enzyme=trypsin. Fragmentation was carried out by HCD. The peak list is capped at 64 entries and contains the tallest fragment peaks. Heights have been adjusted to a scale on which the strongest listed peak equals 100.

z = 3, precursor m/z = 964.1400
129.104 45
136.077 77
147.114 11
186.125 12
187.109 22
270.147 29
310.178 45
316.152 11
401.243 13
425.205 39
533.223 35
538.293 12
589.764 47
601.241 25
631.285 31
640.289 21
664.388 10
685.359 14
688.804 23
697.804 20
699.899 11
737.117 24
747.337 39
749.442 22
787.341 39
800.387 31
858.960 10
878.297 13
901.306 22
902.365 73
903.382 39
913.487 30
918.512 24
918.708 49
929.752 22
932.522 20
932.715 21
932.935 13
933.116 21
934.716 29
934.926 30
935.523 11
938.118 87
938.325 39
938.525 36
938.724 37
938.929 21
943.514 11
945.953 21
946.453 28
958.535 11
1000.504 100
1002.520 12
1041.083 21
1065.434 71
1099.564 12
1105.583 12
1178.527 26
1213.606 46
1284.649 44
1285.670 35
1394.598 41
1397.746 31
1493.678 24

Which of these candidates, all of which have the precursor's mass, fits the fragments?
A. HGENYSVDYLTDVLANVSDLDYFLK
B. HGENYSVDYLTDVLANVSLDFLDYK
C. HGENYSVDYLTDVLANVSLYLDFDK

Answer: B (HGENYSVDYLTDVLANVSLDFLDYK). Matches among the b and y ions: 21 for A, 25 for B and 21 for C.

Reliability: almost certain, 99%
Explained peaks: 1000.504 -> y8, 136.077 -> Y immonium, 902.365 -> b8, 1065.434 -> b9, 589.764 -> b10^2, 1213.606 -> y10, 129.104 -> y1-H2O, 310.178 -> y2, 1284.649 -> y11, 1394.598 -> b12, 425.205 -> y3, 787.341 -> b7, 747.337 -> b13^2, 533.223 -> b9^2, 631.285 -> b11-H2O^2, 1397.746 -> y12, 800.387 -> y6, 913.487 -> y16^2, 946.453 -> b17^2 iso1, 1178.527 -> b10, 601.241 -> b5, 1493.678 -> b13, 688.804 -> b12-H2O^2, 187.109 -> int. SV, 640.289 -> b11^2, 945.953 -> b17^2, 697.804 -> b12^2, 685.359 -> y5, 1099.564 -> y9, 538.293 -> y4, 316.152 -> int. TDV, 147.114 -> y1